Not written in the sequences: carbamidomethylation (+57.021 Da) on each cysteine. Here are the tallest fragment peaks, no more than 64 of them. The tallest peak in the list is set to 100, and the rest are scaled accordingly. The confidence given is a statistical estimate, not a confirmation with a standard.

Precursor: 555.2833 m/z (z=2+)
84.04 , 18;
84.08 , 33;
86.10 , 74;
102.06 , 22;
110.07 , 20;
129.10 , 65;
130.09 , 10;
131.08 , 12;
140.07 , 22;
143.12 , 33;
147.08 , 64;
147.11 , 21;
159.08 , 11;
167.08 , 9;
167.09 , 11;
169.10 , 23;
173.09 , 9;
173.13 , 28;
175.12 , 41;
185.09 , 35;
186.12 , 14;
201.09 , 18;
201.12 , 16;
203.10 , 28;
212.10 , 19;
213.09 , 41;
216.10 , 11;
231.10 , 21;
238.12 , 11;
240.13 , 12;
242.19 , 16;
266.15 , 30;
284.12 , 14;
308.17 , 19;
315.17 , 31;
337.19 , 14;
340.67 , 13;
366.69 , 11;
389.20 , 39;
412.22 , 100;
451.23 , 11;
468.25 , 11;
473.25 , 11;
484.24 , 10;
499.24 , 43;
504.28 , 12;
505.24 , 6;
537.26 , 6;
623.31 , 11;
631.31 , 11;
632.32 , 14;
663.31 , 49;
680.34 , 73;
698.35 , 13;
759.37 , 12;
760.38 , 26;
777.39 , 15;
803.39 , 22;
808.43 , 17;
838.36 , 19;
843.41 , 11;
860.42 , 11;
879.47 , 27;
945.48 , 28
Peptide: ETAGKPNPPAAG
Confidence in the match: 99%
Also possible: none
Mods: none
Calculated mass: 1108.5513 Da
Bonds covered: 6 of 11
Source protein: Uncharacterized protein (GL50803_005258, A8BR00)
Residues: 75-86
Taxon: Giardia intestinalis
Precursor neutral mass: 1108.552 Da
Termini: one end was not made by the enzyme
Assigned peaks: y2 at 147.08 | y4 at 315.17 | y5 at 412.22 | y7 at 623.31 | y9 at 808.43 | y10 at 879.47 | b2 at 231.10 | b7 at 698.35 | b2-H2O at 213.09 | b3-H2O at 284.12 | b7-H2O at 680.34 | b7-H2O++ at 340.67 | b8-H2O at 777.39 | b8-H2O++ at 389.20 | b10-H2O at 945.48 | b10-H2O++ at 473.25 | a1 at 102.06 | a2 at 203.10 | internal PAA at 240.13 | internal PPA at 266.15 | internal PPAA at 337.19 | immonium E-H2O at 84.04 | immonium K-NH3 at 84.08

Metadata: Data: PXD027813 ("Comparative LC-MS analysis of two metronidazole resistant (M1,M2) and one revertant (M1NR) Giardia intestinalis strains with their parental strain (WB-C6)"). The sample was obtained from Giardia lamblia ATCC 50803. Sample details: material: trophozoite cells; medium: TYI-S-33; strain: WB-C6; genotype: parental, metronidazole sensitive. Protein cleavage by trypsin. Acquisition details: instrument Q Exactive Plus, fragmentation HCD.